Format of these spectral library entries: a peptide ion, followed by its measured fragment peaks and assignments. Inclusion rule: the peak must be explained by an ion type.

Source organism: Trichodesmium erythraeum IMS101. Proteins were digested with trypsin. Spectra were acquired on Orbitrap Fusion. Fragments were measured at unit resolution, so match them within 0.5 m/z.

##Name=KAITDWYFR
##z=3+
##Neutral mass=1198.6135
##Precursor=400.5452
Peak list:
136.1(884) immonium Y
157.2(283) b3++ or y1-H2O
159.1(993) immonium W
175.1(720) y1
183.1(227) b2-NH3
200.1(213) b2
305.1(423) y2-NH3
313.2(238) b3
322.1(862) y2
396.2(164) b4-H2O
414.3(113) b4
485.3(1000) y3
486.4(150) y3 iso1
529.2(213) b5
671.3(189) y4
Certainty: confident

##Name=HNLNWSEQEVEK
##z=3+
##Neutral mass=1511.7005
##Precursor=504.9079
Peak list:
129.1(484) y1-H2O
147.0(309) y1
159.0(1000) immonium W
183.2(308) b3++
224.2(257) a2
240.1(291) b4++
252.1(593) b2
258.1(303) y2-H2O
276.2(391) y2
347.1(309) b3-H2O
365.2(297) b3
375.2(241) y3
479.2(898) b4
480.2(263) b4 iso1
486.2(272) y4-H2O
615.2(440) y5-NH3
632.3(492) y5
637.3(250) a5
665.5(278) b5
761.4(649) y6
762.4(269) y6 iso1
848.4(504) y7
Certainty: confident

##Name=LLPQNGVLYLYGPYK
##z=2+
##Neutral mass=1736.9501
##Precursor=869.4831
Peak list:
136.1(237) immonium Y
199.2(542) a2
407.2(496) y3
424.3(237) a4
464.3(865) y4
465.2(309) y4 iso1
627.3(1000) y5
628.3(288) y5 iso1
740.4(751) y6
741.4(345) y6 iso1
756.3(477) y13++
903.4(687) y7
904.5(370) y7 iso1
1016.5(860) y8
1017.5(549) y8 iso1
1115.5(311) y9
1116.6(269) y9 iso1
1172.6(523) y10
1286.6(696) y11
1287.6(554) y11 iso1
Certainty: confident

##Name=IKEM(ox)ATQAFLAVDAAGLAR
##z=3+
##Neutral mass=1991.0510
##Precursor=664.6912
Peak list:
157.1(116) y1-H2O
175.1(185) y1
416.3(518) y4
417.3(182) y4 iso1
445.2(166) b8++
487.3(396) y5
518.7(172) b9++
558.3(896) y6
559.3(386) y6 iso1
673.4(958) y7
674.3(524) y7 iso1
772.4(729) y8
773.3(442) y8 iso1
818.4(169) b7
819.3(92) b7 iso1
825.4(104) y9-H2O
843.4(1000) y9
844.5(575) y9 iso1
889.4(323) b8
956.6(222) y10
1036.4(151) b9
Certainty: confident